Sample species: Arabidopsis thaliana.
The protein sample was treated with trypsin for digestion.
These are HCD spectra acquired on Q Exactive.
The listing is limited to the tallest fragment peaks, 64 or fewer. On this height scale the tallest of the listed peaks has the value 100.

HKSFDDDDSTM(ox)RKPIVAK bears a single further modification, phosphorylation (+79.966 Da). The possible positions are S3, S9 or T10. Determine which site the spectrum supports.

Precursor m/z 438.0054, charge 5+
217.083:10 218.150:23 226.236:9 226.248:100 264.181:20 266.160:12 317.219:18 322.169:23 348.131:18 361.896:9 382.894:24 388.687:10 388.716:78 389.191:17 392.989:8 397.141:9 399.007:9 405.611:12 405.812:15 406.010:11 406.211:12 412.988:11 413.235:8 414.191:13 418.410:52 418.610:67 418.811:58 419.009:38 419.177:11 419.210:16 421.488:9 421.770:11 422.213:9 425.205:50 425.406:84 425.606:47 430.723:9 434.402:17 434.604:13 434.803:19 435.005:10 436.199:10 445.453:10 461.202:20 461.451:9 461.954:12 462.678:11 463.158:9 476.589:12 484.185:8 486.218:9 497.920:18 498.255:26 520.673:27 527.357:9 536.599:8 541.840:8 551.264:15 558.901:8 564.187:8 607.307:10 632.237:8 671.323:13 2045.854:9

On the basis of y10+++ at 382.894, y13+++ at 497.920 and b8++ at 520.673, the site that fits is S3, not S9. S3, not T10, is consistent with y10+++ at 382.894, y13+++ at 497.920 and b8++ at 520.673. Site = S3; peptide = HKS(ph)FDDDDSTM(ox)RKPIVAK.

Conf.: 99%
Peak identities:
  217.083 b3++
  218.150 y2
  264.181 y5++
  266.160 b2
  317.219 y3
  348.131 b5++
  382.894 y10+++
  418.410 prec-H3PO4^5
  418.610 prec-H3PO4^5 isotope
  418.811 prec-H3PO4^5 2nd isotope
  419.009 prec-H3PO4^5 3rd isotope
  425.205 prec-CH4SO^5
  425.406 prec-CH4SO^5 isotope
  425.606 prec-CH4SO^5 2nd isotope
  434.402 prec-H2O^5
  434.604 prec-NH3^5
  434.803 prec-NH3^5 isotope
  435.005 prec-NH3^5 2nd isotope
  463.158 b7++
  497.920 y13+++
  498.255 y13+++ isotope
  520.673 b8++
  527.357 y5
  564.187 b9++